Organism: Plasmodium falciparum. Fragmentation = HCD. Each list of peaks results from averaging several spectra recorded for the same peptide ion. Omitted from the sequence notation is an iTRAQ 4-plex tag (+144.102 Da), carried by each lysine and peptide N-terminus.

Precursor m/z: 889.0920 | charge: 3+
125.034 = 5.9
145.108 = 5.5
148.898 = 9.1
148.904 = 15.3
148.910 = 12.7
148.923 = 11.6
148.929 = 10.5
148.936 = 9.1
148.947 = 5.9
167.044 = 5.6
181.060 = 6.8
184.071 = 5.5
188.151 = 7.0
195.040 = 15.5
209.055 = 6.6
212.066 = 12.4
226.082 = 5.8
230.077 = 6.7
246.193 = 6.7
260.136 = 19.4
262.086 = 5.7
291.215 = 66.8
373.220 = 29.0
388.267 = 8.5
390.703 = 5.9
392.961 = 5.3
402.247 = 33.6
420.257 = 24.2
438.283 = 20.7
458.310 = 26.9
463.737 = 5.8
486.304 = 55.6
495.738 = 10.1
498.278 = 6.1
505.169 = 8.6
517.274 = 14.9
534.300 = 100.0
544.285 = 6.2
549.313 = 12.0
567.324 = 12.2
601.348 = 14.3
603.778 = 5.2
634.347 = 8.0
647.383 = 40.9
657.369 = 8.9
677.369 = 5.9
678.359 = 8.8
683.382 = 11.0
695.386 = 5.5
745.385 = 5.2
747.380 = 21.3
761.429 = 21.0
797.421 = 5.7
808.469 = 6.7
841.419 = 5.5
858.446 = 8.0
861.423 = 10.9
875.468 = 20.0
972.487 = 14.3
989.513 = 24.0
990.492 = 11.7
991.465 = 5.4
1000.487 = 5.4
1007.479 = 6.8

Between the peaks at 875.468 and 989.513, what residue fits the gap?
For a gap of 114.045, the match is asparagine (N), with residue mass 114.043.

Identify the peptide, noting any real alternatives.
DLINM(+15.99)NEQSEDNLNNNINEK
Match confidence: 99%
Not ruled out: none close

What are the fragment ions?
291.215 = y1, 420.257 = y2, 534.300 = y3, 647.383 = y4, 761.429 = y5, 875.468 = y6, 989.513 = y7, 260.136 = b1, 373.220 = b2, 486.304 = b3, 747.380 = b5, 861.423 = b6, 402.247 = y2-H2O, 517.274 = y3-NH3, 858.446 = y6-NH3, 683.382 = b5-CH4SO, 797.421 = b6-CH4SO, 458.310 = a3, 230.077 = DN internal, 262.086 = NM(+15.99) internal, 505.169 = NM(+15.99)NE internal, 145.108 = tag ion